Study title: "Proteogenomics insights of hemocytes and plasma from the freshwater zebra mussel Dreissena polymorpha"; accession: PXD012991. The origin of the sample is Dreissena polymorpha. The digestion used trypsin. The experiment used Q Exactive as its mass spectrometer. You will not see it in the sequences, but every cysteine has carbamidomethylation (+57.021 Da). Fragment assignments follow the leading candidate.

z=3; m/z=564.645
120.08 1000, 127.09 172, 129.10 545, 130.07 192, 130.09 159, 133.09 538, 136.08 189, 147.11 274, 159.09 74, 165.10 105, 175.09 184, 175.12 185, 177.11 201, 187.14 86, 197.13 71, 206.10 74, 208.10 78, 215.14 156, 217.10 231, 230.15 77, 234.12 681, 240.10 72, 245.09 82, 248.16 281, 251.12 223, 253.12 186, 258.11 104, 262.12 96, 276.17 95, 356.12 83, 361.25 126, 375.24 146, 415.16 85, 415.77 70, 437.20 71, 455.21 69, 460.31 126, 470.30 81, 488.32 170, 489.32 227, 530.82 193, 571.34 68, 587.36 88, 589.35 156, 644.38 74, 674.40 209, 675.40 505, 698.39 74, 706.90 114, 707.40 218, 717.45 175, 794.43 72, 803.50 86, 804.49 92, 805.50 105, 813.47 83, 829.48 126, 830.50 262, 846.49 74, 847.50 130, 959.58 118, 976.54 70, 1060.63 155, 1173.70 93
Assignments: 147.11 is y1 +K | 248.16 is y2 +T | 361.25 is y3 +L | 460.31 is y4 +V | 589.35 is y5 +E | 717.45 is y6 +K | 415.77 is y7^2 +L | 959.58 is y8 +E | 1060.63 is y9 +T | 530.82 is y9^2 | 1173.70 is y10 +L | 587.36 is y10^2 | 262.12 is b2 +NF | 129.10 is y1-H2O | 130.09 is y1-NH3 | 230.15 is y2-H2O | 571.34 is y5-H2O | 706.90 is y12-H2O^2 | 707.40 is y12-NH3^2 | 245.09 is b2-NH3 | 234.12 is a2 | 470.30 is LKEV internal | 120.08 is imm F
Proposed peptide: NFQELTELKEVLTK
Estimated confidence: 0.99
Mods: none
Chemical formula: C76H126N18O25
Calculated mass: 1690.9142 Da
Cleavages seen: 11 of 13
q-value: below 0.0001
Species: Dreissena polymorpha